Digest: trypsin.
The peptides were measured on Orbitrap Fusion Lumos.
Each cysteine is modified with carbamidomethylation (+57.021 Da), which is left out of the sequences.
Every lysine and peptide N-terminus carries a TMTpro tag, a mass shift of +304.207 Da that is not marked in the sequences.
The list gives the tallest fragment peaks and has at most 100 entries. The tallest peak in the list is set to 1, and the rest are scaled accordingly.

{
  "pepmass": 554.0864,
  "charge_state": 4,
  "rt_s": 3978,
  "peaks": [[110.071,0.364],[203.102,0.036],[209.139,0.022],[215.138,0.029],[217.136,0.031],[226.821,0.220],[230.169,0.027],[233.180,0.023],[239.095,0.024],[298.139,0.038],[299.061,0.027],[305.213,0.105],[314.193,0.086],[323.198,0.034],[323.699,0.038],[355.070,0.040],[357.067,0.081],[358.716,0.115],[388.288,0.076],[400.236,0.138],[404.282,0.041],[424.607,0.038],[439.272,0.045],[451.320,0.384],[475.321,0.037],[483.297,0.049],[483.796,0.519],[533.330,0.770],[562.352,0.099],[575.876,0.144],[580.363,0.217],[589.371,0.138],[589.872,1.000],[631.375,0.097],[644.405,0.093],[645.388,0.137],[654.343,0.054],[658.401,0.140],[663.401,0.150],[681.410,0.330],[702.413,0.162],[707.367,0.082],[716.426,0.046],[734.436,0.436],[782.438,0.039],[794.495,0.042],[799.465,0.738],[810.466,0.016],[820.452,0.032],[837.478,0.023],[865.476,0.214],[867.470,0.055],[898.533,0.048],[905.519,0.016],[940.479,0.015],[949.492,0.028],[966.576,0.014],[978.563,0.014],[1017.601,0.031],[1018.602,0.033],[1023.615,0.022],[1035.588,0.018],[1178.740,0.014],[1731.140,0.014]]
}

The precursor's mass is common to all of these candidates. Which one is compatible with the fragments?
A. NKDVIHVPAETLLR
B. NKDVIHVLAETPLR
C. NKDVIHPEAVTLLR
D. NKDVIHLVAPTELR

A, sequence NKDVIHVPAETLLR.

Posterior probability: 99%
Ions assigned:
| m/z | ion |
|---|---|
| 631.375 | y5 |
| 702.413 | y6 +A |
| 799.465 | y7 +P |
| 400.236 | y7++ |
| 898.533 | y8 +V |
| 1035.588 | y9 +H |
| 966.576 | b3 +NKD |
| 483.796 | b3++ |
| 533.330 | b4++ +V |
| 1178.740 | b5 +I |
| 589.872 | b5++ |
| 658.401 | b6++ +H |
| 439.272 | b6+++ |
| 782.438 | y7-NH3 |
| 215.138 | internal TL |
| 298.139 | internal PAE |
| 110.071 | Imm-H |
| 305.213 | intact tag |
Probably co-isolated: GLSTAMITEK [z=3] - y1 451.320, b2 475.321, b3 562.352, y2 580.363, b4 663.401, y3 681.410, b5 734.436, y4 794.495, b6 865.476, b7 978.563